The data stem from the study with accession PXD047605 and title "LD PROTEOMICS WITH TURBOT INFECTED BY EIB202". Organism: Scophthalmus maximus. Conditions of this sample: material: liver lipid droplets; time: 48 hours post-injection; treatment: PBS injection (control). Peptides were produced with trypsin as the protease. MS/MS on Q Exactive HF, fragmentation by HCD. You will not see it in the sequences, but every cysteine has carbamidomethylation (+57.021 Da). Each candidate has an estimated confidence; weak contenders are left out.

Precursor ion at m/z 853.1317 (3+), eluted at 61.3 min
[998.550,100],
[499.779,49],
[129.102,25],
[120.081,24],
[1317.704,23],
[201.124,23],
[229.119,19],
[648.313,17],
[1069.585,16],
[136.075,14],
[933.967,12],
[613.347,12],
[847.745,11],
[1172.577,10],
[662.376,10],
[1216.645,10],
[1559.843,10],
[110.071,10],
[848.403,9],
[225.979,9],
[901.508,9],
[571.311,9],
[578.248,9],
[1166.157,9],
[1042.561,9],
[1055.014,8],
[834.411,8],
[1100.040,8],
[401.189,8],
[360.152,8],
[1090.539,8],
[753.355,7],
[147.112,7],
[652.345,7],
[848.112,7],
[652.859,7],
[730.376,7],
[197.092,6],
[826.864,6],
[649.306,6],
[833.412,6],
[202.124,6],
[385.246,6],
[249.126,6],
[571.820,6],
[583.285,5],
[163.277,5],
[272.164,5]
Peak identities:
* 147.112 = y1+ +K
* 901.508 = y8+
* 998.550 = y9+ +P
* 499.779 = y9++
* 1069.585 = y10+ +A
* 1216.645 = y11+ +F
* 1317.704 = y12+ +T
* 229.119 = b2+ +VE
* 613.347 = b6+
* 1042.561 = b10+
* 571.311 = b11++ +V
* 1559.843 = b15+
* 129.102 = y1-H2O+
* 662.376 = b13-H2O++
* 201.124 = a2+
* 385.246 = int. TGIL
* 120.081 = F immonium
Proposed sequence: VETGILKPGM[+15.9949]VVTFAPPNLTTEVK
Conf.: fairly confident, 90%
PTMs: oxidation on M10; Elemental formula: C116H193N27O35S; Mass error: -5.5 ppm; Matched intensity: 59%; Bonds covered: 10 of 23; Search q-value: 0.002; Residues whose order the peaks leave open: V1-E2, T3-L6, K7-M10, P17-V23